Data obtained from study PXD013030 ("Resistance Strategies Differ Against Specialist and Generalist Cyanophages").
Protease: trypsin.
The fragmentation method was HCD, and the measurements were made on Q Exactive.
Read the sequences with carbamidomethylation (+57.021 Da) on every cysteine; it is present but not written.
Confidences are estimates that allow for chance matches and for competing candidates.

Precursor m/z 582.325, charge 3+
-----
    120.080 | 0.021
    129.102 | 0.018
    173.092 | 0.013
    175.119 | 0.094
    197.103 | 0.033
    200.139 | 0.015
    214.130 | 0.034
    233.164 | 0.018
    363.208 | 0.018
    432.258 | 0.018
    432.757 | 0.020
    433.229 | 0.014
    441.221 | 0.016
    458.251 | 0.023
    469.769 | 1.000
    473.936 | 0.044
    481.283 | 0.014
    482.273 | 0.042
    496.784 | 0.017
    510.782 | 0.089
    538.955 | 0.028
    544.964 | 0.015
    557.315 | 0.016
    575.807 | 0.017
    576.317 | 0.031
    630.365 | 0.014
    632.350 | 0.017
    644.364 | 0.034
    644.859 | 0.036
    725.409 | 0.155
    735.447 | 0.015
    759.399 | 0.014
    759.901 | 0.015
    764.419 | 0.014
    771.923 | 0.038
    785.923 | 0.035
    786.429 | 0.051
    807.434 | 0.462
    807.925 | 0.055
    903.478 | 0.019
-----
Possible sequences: {"IPDRLPDGRPAVPWR": "99%"}
Mods: none | Chemical formula: C79H125N25O20 | Calculated mass: 1743.9533 Da | Matched intensity: 86% | Cleavages seen: 8 of 14 | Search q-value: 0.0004
Peak annotations: y(1) (175.12) | y(3) (458.25) | y(4) (557.32) | y(6) (725.41) | y(6)(2+) (363.21) | y(8)(2+) (469.77) | y(10)(2+) (575.81) | y(11)(2+) (632.35) | y(12)(3+) (473.94) | b(4) (482.27) | b(7) (807.43) | b(9)(2+) (510.78) | b(12)(2+) (644.36) | b(14)(2+) (785.92) | y(3)-NH3 (441.22) | y(13)-NH3(2+) (759.40) | y(14)-NH3(2+) (807.93) | precursor-H2O(3+) (576.32) | int. GR (214.13) | y(13)-NH3(2+) 13C (759.90) | b(14)(2+) 13C (786.43)